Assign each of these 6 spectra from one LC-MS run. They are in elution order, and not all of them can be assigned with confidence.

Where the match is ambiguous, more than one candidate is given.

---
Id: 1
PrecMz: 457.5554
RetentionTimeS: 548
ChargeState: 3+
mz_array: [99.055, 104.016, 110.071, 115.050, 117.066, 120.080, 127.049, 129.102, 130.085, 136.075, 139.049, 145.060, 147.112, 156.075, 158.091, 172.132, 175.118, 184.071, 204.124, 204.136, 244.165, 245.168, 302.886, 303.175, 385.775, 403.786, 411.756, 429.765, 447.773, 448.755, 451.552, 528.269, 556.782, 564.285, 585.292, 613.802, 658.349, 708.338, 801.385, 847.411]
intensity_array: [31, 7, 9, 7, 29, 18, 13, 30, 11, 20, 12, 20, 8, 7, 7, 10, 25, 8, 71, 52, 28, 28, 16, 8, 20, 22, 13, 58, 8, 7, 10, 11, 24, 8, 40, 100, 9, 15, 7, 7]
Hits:
1. GSGGGYR[Dimethyl]GSGGFQR, probability 85%
Modifications: dimethylation on R7 | Chemical formula: C57H87N21O19 | Precursor mass error: -3.2 ppm | Organism: Mus musculus | Observed mass: 1369.644 Da
Peaks accounted for: 115.05 [internal-GG]; 117.07 [a2]; 120.08 [immonium F]; 127.05 [b2-18]; 136.08 [immonium Y]; 145.06 [b2]; 158.09 [y1-17]; 175.12 [y1]; 184.07 [b3-18]; 303.18 [y2]; 451.55 [prec-18^3+]; 528.27 [y9^2+]; 556.78 [y10^2+]; 564.29 [y5]; 585.29 [y11^2+]; 613.80 [y12^2+]; 708.34 [y7]

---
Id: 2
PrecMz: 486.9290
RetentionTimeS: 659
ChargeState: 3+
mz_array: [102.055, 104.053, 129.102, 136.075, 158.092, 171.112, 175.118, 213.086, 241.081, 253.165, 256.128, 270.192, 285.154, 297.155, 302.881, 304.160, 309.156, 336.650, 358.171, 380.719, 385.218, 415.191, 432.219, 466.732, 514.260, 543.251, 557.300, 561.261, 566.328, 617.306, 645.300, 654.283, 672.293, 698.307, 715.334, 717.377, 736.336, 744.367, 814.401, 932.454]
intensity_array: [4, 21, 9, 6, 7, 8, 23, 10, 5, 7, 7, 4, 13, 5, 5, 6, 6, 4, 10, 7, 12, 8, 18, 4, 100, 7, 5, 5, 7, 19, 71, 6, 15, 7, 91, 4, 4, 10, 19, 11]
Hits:
1. DNAELEKLIQER at M+1, probability 25%
2. IGAVSVPVHN[Deamidated]AHEK, probability 20%
The evidence is split between these peptides.
Observed mass: 1457.765 Da (M+1 peak)
Peaks accounted for under the best match: 102.06 [immonium E]; 158.09 [y1-17]; 175.12 [y1]; 304.16 [y2]; 415.19 [y3-17]; 432.22 [y3]

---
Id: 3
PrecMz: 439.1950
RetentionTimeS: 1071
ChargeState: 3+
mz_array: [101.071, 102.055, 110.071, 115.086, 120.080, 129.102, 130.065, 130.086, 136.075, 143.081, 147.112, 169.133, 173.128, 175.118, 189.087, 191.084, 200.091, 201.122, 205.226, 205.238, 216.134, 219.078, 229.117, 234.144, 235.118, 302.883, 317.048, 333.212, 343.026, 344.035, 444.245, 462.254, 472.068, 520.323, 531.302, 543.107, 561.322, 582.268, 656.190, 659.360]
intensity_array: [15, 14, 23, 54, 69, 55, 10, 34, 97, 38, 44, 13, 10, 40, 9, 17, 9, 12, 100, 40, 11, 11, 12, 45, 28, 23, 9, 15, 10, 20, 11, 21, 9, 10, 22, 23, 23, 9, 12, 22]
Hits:
1. AAM[Oxidation]EALVVEVSK, carrying an iron(III) ion in place of three protons (+52.911 Da) at an undetermined site, probability 90%
Organism: Mus musculus | Observed mass: 1314.563 Da
Peaks accounted for: 102.06 [immonium E]; 115.09 [a2]; 129.10 [y1-18]; 130.09 [y1-17]; 143.08 [b2]; 147.11 [y1]; 216.13 [y2-18]; 234.14 [y2]; 333.21 [y3]; 444.25 [y4-18]; 462.25 [y4]; 472.07 [b4]; 543.11 [b5]; 561.32 [y5]; 656.19 [b6]

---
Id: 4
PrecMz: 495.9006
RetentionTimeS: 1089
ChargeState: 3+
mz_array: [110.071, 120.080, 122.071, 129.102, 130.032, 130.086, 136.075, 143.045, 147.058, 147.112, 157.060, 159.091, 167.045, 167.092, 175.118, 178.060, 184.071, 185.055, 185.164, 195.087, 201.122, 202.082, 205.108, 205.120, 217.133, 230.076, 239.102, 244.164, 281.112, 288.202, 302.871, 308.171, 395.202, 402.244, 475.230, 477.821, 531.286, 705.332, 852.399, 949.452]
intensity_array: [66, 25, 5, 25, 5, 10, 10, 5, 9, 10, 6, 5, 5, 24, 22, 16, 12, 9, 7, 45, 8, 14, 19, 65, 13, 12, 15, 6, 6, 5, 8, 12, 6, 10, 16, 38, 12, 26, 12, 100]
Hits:
1. NDLGHPFC[Propionamide]ENLR, probability 75%
Observed mass: 1484.680 Da
Peaks accounted for: 110.07 [immonium H]; 120.08 [immonium F]; 167.09 [internal-GH-28]; 175.12 [y1]; 195.09 [internal-GH]; 202.08 [a2]; 230.08 [b2]; 288.20 [y2]; 308.17 [internal-LGH]; 402.24 [y3]; 475.23 [y7^2+]; 531.29 [y4]; 705.33 [y5]; 852.40 [y6]; 949.45 [y7]

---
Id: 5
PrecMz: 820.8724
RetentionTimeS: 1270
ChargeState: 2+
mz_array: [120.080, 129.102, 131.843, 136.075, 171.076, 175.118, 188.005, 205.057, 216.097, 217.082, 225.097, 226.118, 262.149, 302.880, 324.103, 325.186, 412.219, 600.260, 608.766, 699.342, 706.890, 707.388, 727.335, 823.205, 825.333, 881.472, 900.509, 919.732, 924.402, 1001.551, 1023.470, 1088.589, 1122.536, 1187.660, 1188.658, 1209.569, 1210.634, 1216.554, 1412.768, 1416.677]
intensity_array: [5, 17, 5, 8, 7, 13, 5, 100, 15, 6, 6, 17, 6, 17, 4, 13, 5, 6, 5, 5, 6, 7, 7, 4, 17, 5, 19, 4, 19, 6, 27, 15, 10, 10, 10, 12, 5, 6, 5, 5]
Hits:
1. NTDTSVVVSW[Dioxidation]EESR, probability 85%
Modifications: dioxidation on W10 | Chemical formula: C67H105N19O29 | Precursor mass error: -1.4 ppm | Organism: Mus musculus | Observed mass: 1639.730 Da
Peaks accounted for: 175.12 [y1]; 216.10 [b2]; 262.15 [y2]; 600.26 [b6-18]; 825.33 [y6]; 924.40 [y7]; 1023.47 [y8]; 1122.54 [y9]; 1209.57 [y10]

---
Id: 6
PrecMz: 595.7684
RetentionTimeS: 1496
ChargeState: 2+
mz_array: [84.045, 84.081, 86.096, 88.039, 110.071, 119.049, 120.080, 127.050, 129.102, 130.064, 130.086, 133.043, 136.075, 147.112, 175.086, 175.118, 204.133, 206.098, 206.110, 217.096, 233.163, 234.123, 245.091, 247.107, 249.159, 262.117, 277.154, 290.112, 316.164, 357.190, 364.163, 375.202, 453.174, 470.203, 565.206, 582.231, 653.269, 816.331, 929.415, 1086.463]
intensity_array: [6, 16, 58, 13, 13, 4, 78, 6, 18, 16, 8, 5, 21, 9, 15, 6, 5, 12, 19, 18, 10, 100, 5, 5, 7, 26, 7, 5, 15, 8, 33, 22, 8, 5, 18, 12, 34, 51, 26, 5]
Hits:
1. NFLYAW[Dioxidation]C[Carbamidomethyl]GK, probability 90%
Modifications: dioxidation on W6 and carbamidomethylation on C7 | Chemical formula: C55H75N13O15S | Precursor mass error: -0.3 ppm | Organism: Mus musculus | Observed mass: 1189.522 Da
Peaks accounted for: 84.08 [immonium K-17]; 86.10 [immonium L/I]; 120.08 [immonium F]; 129.10 [y1-18]; 130.09 [y1-17]; 133.04 [immonium C(cam)]; 136.08 [immonium Y]; 147.11 [y1]; 204.13 [y2]; 234.12 [a2]; 245.09 [b2-17]; 249.16 [internal-LY-28]; 262.12 [b2]; 277.15 [internal-LY]; 290.11 [internal-AW[Dioxidation]]; 357.19 [b3-18]; 364.16 [y3]; 375.20 [b3]; 453.17 [internal-YAW[Dioxidation]]; 565.21 [y4-17]; 582.23 [y4]; 653.27 [y5]; 816.33 [y6]; 929.42 [y7]

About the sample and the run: Organism(s): Mus musculus. Recorded for this sample: genotype: wild type; treatment: anti-DBT antibody pull-down. Protein cleavage by trypsin. Tandem mass spectra were obtained on Q Exactive by means of HCD fragmentation.